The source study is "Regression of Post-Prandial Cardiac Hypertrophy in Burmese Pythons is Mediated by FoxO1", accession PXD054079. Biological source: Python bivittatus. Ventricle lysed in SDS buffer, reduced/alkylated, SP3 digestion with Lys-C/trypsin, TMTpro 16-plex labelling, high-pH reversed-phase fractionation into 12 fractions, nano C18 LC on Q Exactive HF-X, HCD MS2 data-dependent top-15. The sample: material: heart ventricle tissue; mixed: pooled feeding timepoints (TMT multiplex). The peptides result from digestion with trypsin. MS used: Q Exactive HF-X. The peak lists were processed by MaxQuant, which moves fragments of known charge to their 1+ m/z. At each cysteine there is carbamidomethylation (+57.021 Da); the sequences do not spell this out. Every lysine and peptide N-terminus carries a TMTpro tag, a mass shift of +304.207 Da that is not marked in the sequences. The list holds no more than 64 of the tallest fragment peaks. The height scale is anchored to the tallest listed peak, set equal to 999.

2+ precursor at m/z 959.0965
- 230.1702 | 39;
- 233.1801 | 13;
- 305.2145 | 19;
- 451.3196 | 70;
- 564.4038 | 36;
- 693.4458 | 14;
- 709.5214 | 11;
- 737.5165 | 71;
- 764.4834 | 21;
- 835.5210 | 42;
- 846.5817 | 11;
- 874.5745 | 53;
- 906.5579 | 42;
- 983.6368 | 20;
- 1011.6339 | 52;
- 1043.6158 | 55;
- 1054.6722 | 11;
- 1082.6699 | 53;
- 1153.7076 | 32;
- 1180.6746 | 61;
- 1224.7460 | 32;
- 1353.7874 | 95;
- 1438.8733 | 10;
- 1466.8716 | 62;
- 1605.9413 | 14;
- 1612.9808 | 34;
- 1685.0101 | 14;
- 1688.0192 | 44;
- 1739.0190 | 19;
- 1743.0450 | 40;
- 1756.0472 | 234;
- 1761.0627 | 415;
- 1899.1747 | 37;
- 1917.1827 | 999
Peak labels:
m/z 1917.1827: precursor
m/z 1353.7874: b7
m/z 737.5165: b1
m/z 451.3196: y1
m/z 1466.8716: b8
m/z 1180.6746: y8
m/z 1043.6158: y7
m/z 874.5745: b2
m/z 1082.6699: b4
m/z 1011.6339: b3
m/z 906.5579: y6
m/z 835.5210: y5
m/z 564.4038: y2
m/z 1224.7460: b6
m/z 1153.7076: b5
m/z 764.4834: y4
m/z 983.6368: a3
m/z 305.2145: cleaved tag
m/z 693.4458: y3
m/z 846.5817: a2
m/z 1054.6722: a4
m/z 709.5214: a1
m/z 1438.8733: a8
Top hit: KHHAAAEIK (confidence 0.99)
Modified residues: only the fixed ones
Error: +0.4 ppm
Matched intensity: 67%
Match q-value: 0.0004
From protein: Spectrin beta chain, erythrocytic-like (LOC103067093, A0A9F2WA83)
Residues: 1698-1706
Organism: Python bivittatus
Precursor neutral mass: 1916.178 Da
Order not fixed by the main ion series: none